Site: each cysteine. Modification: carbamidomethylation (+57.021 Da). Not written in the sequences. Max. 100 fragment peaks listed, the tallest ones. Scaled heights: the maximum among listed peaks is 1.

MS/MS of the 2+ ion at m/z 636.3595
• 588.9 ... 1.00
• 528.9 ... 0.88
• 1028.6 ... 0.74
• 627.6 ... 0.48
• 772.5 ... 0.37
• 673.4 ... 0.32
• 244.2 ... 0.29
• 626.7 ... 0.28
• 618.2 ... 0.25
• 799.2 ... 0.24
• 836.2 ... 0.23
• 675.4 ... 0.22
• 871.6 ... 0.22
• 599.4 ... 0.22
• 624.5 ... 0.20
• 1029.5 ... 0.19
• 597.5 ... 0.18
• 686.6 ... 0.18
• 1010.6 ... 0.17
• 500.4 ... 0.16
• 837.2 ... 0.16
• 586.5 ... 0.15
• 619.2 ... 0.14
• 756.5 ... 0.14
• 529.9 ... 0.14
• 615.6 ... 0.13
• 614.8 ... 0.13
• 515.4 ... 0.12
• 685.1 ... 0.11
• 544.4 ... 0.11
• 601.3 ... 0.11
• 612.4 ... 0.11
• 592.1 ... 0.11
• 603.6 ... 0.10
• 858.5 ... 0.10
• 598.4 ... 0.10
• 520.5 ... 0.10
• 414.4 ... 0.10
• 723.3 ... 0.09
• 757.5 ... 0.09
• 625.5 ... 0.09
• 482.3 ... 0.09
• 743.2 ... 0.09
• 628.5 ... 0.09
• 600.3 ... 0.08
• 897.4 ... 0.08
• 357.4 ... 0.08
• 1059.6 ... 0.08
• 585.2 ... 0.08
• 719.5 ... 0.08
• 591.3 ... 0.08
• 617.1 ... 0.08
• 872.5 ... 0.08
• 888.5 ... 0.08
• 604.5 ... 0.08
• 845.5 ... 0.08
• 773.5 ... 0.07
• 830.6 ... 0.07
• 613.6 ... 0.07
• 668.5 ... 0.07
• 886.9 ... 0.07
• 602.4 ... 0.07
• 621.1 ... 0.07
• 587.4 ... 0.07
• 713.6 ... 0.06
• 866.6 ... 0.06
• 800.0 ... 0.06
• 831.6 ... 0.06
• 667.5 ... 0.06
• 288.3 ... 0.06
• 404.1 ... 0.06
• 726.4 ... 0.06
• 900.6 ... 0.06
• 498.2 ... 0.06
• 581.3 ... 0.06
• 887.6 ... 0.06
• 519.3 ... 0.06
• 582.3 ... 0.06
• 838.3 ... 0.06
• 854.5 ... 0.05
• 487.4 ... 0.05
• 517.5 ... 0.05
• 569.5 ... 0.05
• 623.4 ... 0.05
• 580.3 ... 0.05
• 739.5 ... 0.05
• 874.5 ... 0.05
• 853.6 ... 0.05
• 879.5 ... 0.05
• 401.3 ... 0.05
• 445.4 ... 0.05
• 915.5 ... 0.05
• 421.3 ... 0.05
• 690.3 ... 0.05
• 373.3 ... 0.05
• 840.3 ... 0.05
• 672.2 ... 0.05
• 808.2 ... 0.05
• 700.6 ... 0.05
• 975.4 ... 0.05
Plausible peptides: {"TADIVVSATGIPK": "90%"}
Modifications: none | Formula: C56H98N14O19 | Precursor error: -6.9 ppm | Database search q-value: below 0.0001 | Observed mass: 1270.704 Da | Order not shown by the fragments: T1-D3, P12-K13
Identified fragments:
- 244.2: y2
- 288.3: b3
- 357.4: y3
- 373.3: a4
- 401.3: b4
- 414.4: y4
- 482.3: b5-H2O
- 500.4: b5
- 515.4: y5
- 569.5: y6-NH3
- 581.3: b6-H2O
- 586.5: y6
- 587.4: y6 iso1
- 599.4: b6
- 600.3: b6 iso1
- 627.6: p-H2O 2+
- 668.5: b7-H2O
- 673.4: y7
- 739.5: b8-H2O
- 772.5: y8
- 773.5: y8 iso1
- 853.6: y9-H2O
- 858.5: b9
- 871.6: y9
- 872.5: y9 iso1
- 915.5: b10
- 1010.6: b11-H2O
- 1028.6: b11
- 1029.5: b11 iso1

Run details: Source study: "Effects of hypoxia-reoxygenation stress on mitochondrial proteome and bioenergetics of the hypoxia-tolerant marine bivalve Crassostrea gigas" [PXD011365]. The sample under study is from Magallana gigas. Recorded for this sample: material: gill mitochondria; extract: phosphoprotein-enriched mitochondrial proteins. The proteins were cleaved with trypsin. MS2 resolution: low (0.5 m/z tolerance).